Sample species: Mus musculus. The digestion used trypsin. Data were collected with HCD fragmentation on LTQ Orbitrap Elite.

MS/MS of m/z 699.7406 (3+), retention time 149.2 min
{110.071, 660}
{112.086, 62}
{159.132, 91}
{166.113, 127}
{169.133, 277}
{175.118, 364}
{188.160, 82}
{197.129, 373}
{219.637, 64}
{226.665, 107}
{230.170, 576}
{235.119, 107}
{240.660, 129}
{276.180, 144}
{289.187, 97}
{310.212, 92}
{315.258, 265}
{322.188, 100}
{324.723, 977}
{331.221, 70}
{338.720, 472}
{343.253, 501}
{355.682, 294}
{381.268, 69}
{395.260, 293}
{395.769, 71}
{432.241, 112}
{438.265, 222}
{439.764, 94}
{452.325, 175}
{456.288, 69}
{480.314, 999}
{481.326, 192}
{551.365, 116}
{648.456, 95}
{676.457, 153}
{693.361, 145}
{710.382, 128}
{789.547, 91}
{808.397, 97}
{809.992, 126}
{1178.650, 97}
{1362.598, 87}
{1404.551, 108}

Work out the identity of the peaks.
480.31 -> b2 | 110.07 -> immonium H | 230.17 -> whole tag | 343.25 -> b1 | 338.72 -> b4++ | 197.13 -> PV internal | 175.12 -> y1 | 355.68 -> y5++ | 395.26 -> b5++ | 169.13 -> PV-CO internal | 315.26 -> a1 | 481.33 -> b2 isotope | 452.33 -> a2 | 240.66 -> b2++ | 166.11 -> y2++ | 235.12 -> HP internal | 289.19 -> b3++ | 310.21 -> PVI internal | 395.77 -> b5++ isotope | 331.22 -> y2 | 112.09 -> immonium R-NH3

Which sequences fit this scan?
[+229.1629]-LHPVILASIVDSYERR (secure)

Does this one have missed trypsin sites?
The chain stayed uncut after R15, which makes 1.

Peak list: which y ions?
y1, y2 and y5.

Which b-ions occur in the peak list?
b1, b2, b3, b4 and b5.